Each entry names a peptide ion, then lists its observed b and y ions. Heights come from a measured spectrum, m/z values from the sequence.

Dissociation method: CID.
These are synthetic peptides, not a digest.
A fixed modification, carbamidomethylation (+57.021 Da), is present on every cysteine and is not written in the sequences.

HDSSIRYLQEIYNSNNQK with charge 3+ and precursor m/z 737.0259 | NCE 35
252.132 (1) y4 2+
253.093 (13) b2
275.171 (1) y2
340.125 (2) b3
348.675 (2) b6 2+
389.214 (3) y3
427.157 (1) b4
430.206 (2) b7 2+
434.201 (2) y7 2+
486.749 (6) b8 2+
503.257 (3) y4
540.241 (2) b5
550.778 (18) b9 2+
555.265 (1) y9 2+
590.289 (10) y5
615.299 (66) b10 2+
619.294 (2) y10 2+
671.841 (27) b11 2+
675.836 (4) y11 2+
696.342 (3) b6
704.332 (18) y6
753.373 (21) b12 2+
810.394 (16) b13 2+
835.418 (13) y13 2+
853.910 (8) b14 2+
859.406 (3) b7
867.396 (32) y7
891.960 (5) y14 2+
910.932 (10) b15 2+
935.476 (18) y15 2+
967.953 (6) b16 2+
972.490 (8) b8
978.992 (100) y16 2+
980.480 (47) y8
1031.983 (6) b17 2+
1036.506 (84) y17 2+
1100.548 (4) b9
1109.522 (7) y9
1229.591 (6) b10
1237.581 (2) y10
1342.675 (5) b11
1350.665 (1) y11
1505.738 (1) b12
1513.728 (1) y12
1619.781 (1) b13
1706.813 (1) b14
1934.899 (1) b16

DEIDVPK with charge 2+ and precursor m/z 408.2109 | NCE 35
147.113 (1) y1
244.166 (21) y2
245.077 (62) b2
286.176 (1) y5 2+
343.234 (7) y3
358.161 (10) b3
458.261 (37) y4
473.188 (6) b4
571.345 (100) y5
572.256 (51) b5
669.309 (1) b6
700.388 (1) y6

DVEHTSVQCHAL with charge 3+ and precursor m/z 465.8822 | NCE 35
132.102 (1) y1
203.139 (1) y2
215.103 (11) b2
241.106 (1) b4 2+
250.618 (1) y4 2+
314.647 (14) y5 2+
335.146 (7) b6 2+
340.198 (8) y3
344.145 (1) b3
364.181 (9) y6 2+
384.680 (15) b7 2+
448.709 (30) b8 2+
458.221 (4) y8 2+
481.204 (1) b4
500.229 (22) y4
526.751 (4) y9 2+
528.724 (2) b9 2+
582.252 (32) b5
591.272 (100) y10 2+
597.254 (45) b10 2+
628.287 (30) y5
632.772 (25) b11 2+
669.284 (43) b6
727.356 (3) y6
768.352 (6) b7
814.388 (1) y7
896.411 (1) b8
915.435 (1) y8

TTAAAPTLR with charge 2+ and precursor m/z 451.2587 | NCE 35
175.119 (13) y1
203.103 (33) b2
243.655 (1) y4 2+
274.140 (9) b3
279.174 (1) y5 2+
288.203 (1) y2
314.692 (1) y6 2+
345.177 (20) b4
350.211 (10) y7 2+
389.251 (1) y3
400.735 (3) y8 2+
416.214 (28) b5
486.303 (80) y4
513.267 (1) b6
557.341 (42) y5
614.314 (1) b7
628.378 (38) y6
699.415 (100) y7
727.398 (1) b8
800.462 (1) y8

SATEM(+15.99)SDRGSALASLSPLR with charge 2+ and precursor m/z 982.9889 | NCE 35
385.256 (1) y3
389.167 (1) b4
464.285 (1) y9 2+
472.288 (1) y4
519.711 (1) b10 2+
536.202 (1) b5
536.311 (1) y11 2+
555.230 (1) b11 2+
585.372 (1) y5
611.772 (1) b12 2+
614.362 (7) y12 2+
623.234 (1) b6
647.291 (1) b13 2+
671.875 (1) y13 2+
672.404 (1) y6
715.392 (1) y14 2+
738.261 (1) b7
743.441 (1) y7
747.349 (1) b15 2+
788.909 (1) y15 2+
839.391 (1) b17 2+
853.431 (1) y16 2+
856.525 (1) y8
894.362 (1) b8
895.933 (1) b18 2+
903.954 (1) y17 2+
927.562 (1) y9
939.473 (1) y18 2+
951.384 (100) b9
1014.594 (1) y10
1038.416 (1) b10
1071.616 (1) y11
1109.453 (1) b11
1222.537 (1) b12
1227.717 (1) y12
1293.574 (1) b13
1342.744 (1) y13
1380.606 (1) b14
1429.776 (1) y14
1493.690 (1) b15
1576.811 (1) y15
1580.722 (1) b16
1677.775 (1) b17
1790.859 (1) b18

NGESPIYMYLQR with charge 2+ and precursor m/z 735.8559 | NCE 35
301.114 (12) b3
303.178 (5) y2
388.146 (15) b4
416.262 (11) y3
437.218 (1) y6 2+
485.199 (1) b5
542.286 (11) y8 2+
579.325 (29) y4
585.802 (14) y9 2+
598.283 (9) b6
650.324 (4) y10 2+
678.834 (5) y11 2+
710.365 (25) y5
761.346 (6) b7
873.429 (33) y6
892.387 (11) b8
986.513 (6) y7
1055.450 (8) b9
1083.566 (100) y8
1168.534 (5) b10
1170.598 (57) y9
1296.593 (5) b11
1299.640 (2) y10

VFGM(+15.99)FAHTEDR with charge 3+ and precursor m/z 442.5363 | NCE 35
175.119 (1) y1
210.098 (1) y3 2+
247.144 (9) b2
260.622 (1) y4 2+
290.146 (1) y2
304.166 (1) b3
329.151 (4) y5 2+
364.670 (1) y6 2+
403.686 (1) b7 2+
419.188 (1) y3
451.201 (1) b4
454.210 (1) b8 2+
511.722 (1) y8 2+
518.732 (1) b9 2+
520.236 (1) y4
540.232 (100) y9 2+
576.245 (1) b10 2+
598.269 (1) b5
613.767 (23) y10 2+
657.295 (1) y5
669.307 (1) b6
728.332 (1) y6
806.365 (1) b7
875.401 (1) y7
907.413 (1) b8
1022.436 (1) y8

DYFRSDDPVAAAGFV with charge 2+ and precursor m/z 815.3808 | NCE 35
265.155 (2) y2
279.098 (1) b2
322.176 (2) y3
393.213 (5) y4
426.166 (1) b3
450.180 (1) b7 2+
464.250 (5) y5
498.707 (2) b8 2+
535.287 (5) y6
548.241 (1) b9 2+
582.267 (5) b4
619.278 (6) b11 2+
634.356 (2) y7
654.796 (11) b12 2+
669.299 (2) b5
676.336 (3) y13 2+
683.307 (45) b13 2+
731.409 (7) y8
756.841 (100) b14 2+
784.326 (19) b6
846.436 (2) y9
899.353 (9) b7
961.463 (1) y10
996.406 (1) b8
1048.495 (2) y11
1095.474 (14) b9
1166.511 (15) b10
1204.596 (2) y12
1237.548 (23) b11
1308.585 (15) b12
1365.607 (7) b13
1512.675 (1) b14

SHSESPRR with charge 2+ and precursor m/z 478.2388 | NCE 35
175.119 (42) y1
221.090 (1) b4 2+
225.098 (81) b2
258.156 (9) y4 2+
312.130 (12) b3
313.132 (11) b6 2+
322.677 (4) y5 2+
331.220 (6) y2
366.193 (20) y6 2+
391.183 (13) b7 2+
428.273 (20) y3
441.173 (100) b4
515.305 (67) y4
528.205 (8) b5
625.258 (4) b6
644.347 (19) y5
731.379 (49) y6
781.359 (42) b7
868.438 (1) y7

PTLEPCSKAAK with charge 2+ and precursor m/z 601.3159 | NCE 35
199.108 (5) b2
218.150 (1) y2
289.187 (3) y3
312.192 (5) b3
332.676 (1) y6 2+
381.202 (7) y7 2+
417.282 (1) y4
441.234 (35) b4
445.724 (1) y8 2+
457.226 (1) b8 2+
492.745 (1) b9 2+
502.266 (11) y9 2+
504.314 (3) y5
528.263 (2) b10 2+
538.287 (2) b5
552.790 (16) y10 2+
664.345 (2) y6
698.318 (1) b6
761.397 (100) y7
785.350 (1) b7
890.440 (20) y8
913.445 (3) b8
984.482 (3) b9
1003.524 (21) y9
1055.519 (9) b10
1104.572 (3) y10

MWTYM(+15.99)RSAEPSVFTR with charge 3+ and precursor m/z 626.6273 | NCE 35
212.121 (1) y3 2+
276.167 (3) y2
305.171 (1) y5 2+
318.127 (13) b2
353.698 (24) y6 2+
418.219 (1) y7 2+
419.175 (5) b3
423.235 (7) y3
443.191 (3) b6 2+
453.738 (2) y8 2+
497.254 (2) y9 2+
522.226 (12) b8 2+
522.303 (12) y4
575.304 (5) y10 2+
582.238 (12) b4
586.747 (42) b9 2+
609.336 (38) y5
635.273 (2) b10 2+
648.822 (6) y11 2+
678.789 (1) b11 2+
706.388 (35) y6
728.323 (2) b12 2+
729.273 (1) b5
730.354 (51) y12 2+
780.877 (100) y13 2+
801.858 (4) b13 2+
835.431 (8) y7
852.381 (3) b14 2+
873.917 (19) y14 2+
885.375 (1) b6
906.468 (3) y8
993.500 (2) y9
1043.444 (4) b8
1149.601 (1) y10
1172.486 (8) b9

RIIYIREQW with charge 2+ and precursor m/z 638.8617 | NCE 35
205.097 (2) y1
270.192 (2) b2
330.216 (1) b5 2+
333.156 (1) y2
366.195 (1) y5 2+
383.277 (3) b3
408.266 (7) b6 2+
462.198 (1) y3
472.787 (14) b7 2+
504.269 (1) y7 2+
546.340 (100) b4
560.811 (1) y8 2+
618.299 (3) y4
659.424 (8) b5
731.383 (2) y5
815.525 (1) b6
894.447 (4) y6
944.568 (1) b7
1007.531 (7) y7
1072.626 (1) b8
1120.615 (9) y8

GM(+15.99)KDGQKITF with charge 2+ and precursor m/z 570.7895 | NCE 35
166.086 (6) y1
205.064 (2) b2
253.107 (25) b5 2+
267.134 (20) y2
317.137 (2) b6 2+
333.159 (4) b3
347.200 (3) y6 2+
380.218 (2) y3
381.184 (2) b7 2+
404.714 (3) y7 2+
437.726 (13) b8 2+
448.186 (28) b4
488.250 (100) b9 2+
505.208 (2) b5
508.313 (8) y4
542.279 (75) y9 2+
633.266 (3) b6
636.372 (2) y5
693.393 (9) y6
761.361 (3) b7
808.420 (12) y7
874.445 (11) b8
936.515 (2) y8
975.493 (7) b9

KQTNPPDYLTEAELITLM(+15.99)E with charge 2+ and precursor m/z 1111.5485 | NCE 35
358.208 (1) b3
408.180 (10) y3
472.251 (12) b4
509.228 (40) y4
529.269 (1) b9 2+
569.304 (1) b5
622.312 (16) y5
644.314 (1) b11 2+
666.357 (1) b6
735.396 (15) y6
744.354 (3) b13 2+
781.384 (17) b7
800.896 (7) b14 2+
857.438 (10) b15 2+
864.438 (8) y7
907.962 (22) b16 2+
935.475 (11) y8
944.447 (13) b8
964.504 (62) b17 2+
1038.022 (85) b18 2+
1057.531 (27) b9
1064.518 (5) y9
1158.579 (11) b10
1165.566 (8) y10
1278.650 (3) y11
1287.622 (25) b11
1358.659 (18) b12
1441.713 (4) y12
1487.701 (25) b13
1556.740 (1) y13
1600.785 (26) b14
1653.793 (2) y14
1713.869 (100) b15
1750.846 (30) y15
1814.917 (18) b16
1864.888 (2) y16
1928.001 (18) b17
1965.936 (1) y17